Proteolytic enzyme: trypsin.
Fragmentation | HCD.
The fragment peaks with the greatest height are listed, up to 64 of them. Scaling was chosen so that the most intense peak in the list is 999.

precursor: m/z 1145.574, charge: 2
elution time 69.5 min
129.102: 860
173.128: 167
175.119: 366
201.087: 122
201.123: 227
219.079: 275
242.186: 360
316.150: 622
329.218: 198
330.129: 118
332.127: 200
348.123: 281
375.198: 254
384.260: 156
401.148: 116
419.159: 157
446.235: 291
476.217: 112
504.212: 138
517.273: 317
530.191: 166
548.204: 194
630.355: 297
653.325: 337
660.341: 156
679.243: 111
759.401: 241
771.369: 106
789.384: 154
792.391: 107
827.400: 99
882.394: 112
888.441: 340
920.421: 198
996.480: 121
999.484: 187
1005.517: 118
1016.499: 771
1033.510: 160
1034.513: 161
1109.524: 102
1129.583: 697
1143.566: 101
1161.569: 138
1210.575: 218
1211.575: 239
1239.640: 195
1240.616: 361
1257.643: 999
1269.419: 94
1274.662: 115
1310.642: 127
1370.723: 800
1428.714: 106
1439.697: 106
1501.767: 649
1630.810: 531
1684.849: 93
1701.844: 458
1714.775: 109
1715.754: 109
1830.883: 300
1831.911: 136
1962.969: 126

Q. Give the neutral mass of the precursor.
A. The calculation (m/z − 1.00728) × 2 returns 2289.133 Da.

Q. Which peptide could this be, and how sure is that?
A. LKSMEAEMIQLQEELAAAER
P(correct): 99%
Lower-ranked matches: none found

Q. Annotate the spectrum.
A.
* 175.119 = y1+
* 375.198 = y3+
* 446.235 = y4+
* 517.273 = y5+
* 630.355 = y6+
* 759.401 = y7+
* 888.441 = y8+
* 1016.499 = y9+
* 1129.583 = y10+
* 1257.643 = y11+
* 1370.723 = y12+
* 1501.767 = y13+
* 1630.810 = y14+
* 1701.844 = y15+
* 1830.883 = y16+
* 242.186 = b2+
* 329.218 = b3+
* 660.341 = b6+
* 789.384 = b7+
* 920.421 = b8+
* 1033.510 = b9+
* 1161.569 = b10+
* 1239.640 = y11-H2O+
* 1240.616 = y11-NH3+
* 771.369 = b7-H2O+
* 201.087 = EA internal
* 219.079 = SM internal
* 330.129 = EAE internal
* 332.127 = MEA internal
* 348.123 = SME internal
* 419.159 = SMEA internal
* 476.217 = KSME internal
* 1034.513 = b9+ 13C

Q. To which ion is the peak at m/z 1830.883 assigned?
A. For m/z 1830.883, the assignment is y16+: the last 16 residues (EAEMIQLQEELAAAER), charge 1+.

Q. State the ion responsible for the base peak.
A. The peak at m/z 1257.643 is y11+: the last 11 residues (QLQEELAAAER), charge 1+.

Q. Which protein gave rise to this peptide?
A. Myosin-9 (MYH9, P35579), residues 1675 to 1694.